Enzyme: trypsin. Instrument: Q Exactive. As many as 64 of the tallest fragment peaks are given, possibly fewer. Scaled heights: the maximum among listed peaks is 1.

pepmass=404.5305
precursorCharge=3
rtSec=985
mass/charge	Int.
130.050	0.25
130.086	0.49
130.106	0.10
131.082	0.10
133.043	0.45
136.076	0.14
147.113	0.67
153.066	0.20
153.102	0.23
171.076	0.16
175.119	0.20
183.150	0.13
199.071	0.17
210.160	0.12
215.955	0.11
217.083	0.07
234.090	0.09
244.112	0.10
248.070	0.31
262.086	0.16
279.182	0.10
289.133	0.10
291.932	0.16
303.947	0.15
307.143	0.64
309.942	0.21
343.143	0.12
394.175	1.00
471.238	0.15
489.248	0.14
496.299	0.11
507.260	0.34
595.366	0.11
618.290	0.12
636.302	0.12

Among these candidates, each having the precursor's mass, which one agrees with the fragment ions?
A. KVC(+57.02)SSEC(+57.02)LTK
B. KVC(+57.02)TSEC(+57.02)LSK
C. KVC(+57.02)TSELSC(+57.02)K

Candidate C.

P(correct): 99%
Fragment annotation: 130.086 (y1-NH3+) | 133.043 (imm C(cam)) | 147.113 (y1+) | 199.071 (internal SE-H2O) | 210.160 (b2-H2O+) | 217.083 (internal SE) | 234.090 (internal C(+57.02)T-CO) | 248.070 (internal SC(+57.02)) | 262.086 (internal C(+57.02)T) | 289.133 (y2-H2O+) | 307.143 (y2+) | 394.175 (y3+) | 471.238 (b4-H2O+) | 489.248 (b4+) | 507.260 (y4+) | 618.290 (y5-H2O+) | 636.302 (y5+)